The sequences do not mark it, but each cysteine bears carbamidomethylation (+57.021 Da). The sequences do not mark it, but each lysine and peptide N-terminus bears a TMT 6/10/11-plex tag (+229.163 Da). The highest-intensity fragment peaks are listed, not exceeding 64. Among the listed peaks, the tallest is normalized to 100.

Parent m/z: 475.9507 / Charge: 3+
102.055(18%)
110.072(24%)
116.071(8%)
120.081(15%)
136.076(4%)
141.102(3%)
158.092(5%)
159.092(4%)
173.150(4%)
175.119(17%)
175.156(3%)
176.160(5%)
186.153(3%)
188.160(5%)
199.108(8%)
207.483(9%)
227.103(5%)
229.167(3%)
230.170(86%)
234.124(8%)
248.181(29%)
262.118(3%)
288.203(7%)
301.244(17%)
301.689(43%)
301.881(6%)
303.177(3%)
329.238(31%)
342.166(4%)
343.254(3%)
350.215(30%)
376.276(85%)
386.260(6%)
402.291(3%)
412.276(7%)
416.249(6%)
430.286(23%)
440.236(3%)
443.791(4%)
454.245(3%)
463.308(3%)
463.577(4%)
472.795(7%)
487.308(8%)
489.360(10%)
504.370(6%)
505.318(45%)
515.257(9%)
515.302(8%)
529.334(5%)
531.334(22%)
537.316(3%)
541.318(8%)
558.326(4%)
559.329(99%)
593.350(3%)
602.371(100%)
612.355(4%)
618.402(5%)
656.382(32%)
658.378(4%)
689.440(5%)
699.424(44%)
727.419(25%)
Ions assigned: 376.276 [y(1)+ +K], 505.318 [y(2)+ +E], 602.371 [y(3)+ +P], 301.689 [y(3)++], 699.424 [y(4)+ +P], 350.215 [y(4)++], 329.238 [b(1)+ +V], 430.286 [b(2)+ +T], 559.329 [b(3)+ +E], 656.382 [b(4)+ +P], 727.419 [b(5)+ +A], 487.308 [y(2)-H2O+], 412.276 [b(2)-H2O+], 541.318 [b(3)-H2O+], 301.244 [a(1)+], 402.291 [a(2)+], 531.334 [a(3)+], 199.108 [internal EP-CO], 227.103 [internal EP], 102.055 [E immonium], 230.170 [cleaved tag]
Top hit: VTEPAPPEK
Confidence: secure, 99%
Modified residues: only the fixed ones | Calculated monoisotopic mass: 1424.8281 Da | Cleavages seen: 8 of 8 | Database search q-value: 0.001 | Protein: Myosin-binding protein C, cardiac-type (Mybpc3, O70468) | Residues: 94-102 | Observed mass: 1424.830 Da | Order taken from the database: none

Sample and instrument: The sample analysed here came from Mus musculus. Sample conditions: material: heart; mixed conditions: sexes and strains or genotypes in one TMT set; fraction: 3. The digesting enzyme was trypsin. For these measurements the instrument was Q Exactive HF and fragmentation was done by HCD.